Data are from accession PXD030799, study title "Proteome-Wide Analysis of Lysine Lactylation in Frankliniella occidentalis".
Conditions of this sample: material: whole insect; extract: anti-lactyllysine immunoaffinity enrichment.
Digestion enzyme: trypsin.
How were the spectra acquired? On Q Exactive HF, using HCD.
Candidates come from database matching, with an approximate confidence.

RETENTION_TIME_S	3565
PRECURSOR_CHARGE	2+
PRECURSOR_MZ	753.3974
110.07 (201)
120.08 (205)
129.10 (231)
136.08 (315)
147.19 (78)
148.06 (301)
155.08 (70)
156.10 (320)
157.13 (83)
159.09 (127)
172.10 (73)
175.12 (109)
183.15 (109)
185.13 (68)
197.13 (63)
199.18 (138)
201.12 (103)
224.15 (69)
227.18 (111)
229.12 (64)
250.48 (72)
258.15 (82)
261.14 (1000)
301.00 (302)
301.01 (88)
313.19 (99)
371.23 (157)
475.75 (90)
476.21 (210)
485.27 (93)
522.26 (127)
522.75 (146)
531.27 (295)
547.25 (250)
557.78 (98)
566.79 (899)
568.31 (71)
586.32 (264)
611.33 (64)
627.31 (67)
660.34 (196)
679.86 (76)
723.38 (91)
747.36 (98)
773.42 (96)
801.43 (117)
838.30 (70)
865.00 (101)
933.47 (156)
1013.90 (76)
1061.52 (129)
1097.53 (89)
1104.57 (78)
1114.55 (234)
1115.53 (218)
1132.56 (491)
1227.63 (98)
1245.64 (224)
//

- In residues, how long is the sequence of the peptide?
  It contains 13 residues.

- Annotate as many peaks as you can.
  y1: 148.06
y2: 261.14
b3: 371.23
b4: 485.27
b5: 586.32
b8: 933.47
b9: 1061.52
b9^2+: 531.27
b10: 1132.56
b10^2+: 566.79
b11: 1245.64
b12^2+: 679.86
b5-18: 568.31
b9-18^2+: 522.26
b9-17^2+: 522.75
b10-18: 1114.55
b10-17: 1115.53
b10-18^2+: 557.78
b11-18: 1227.63
a10: 1104.57
int. AI-28: 157.13
int. AI: 185.13
int. IL-28: 199.18
int. IL: 227.18
int. GK[+72.0211]: 258.15
int. QAI: 313.19
int. PSYQ: 476.21
int. PSYQA: 547.25
int. PSYQAI: 660.34
imm Y: 136.08

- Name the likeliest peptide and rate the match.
  IGK[+72.0211]NTPSYQAILE
Conf.: strong

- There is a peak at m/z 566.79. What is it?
  The m/z 566.79 peak is b10^2+, meaning the first 10 residues (IGKNTPSYQA), charge 2+.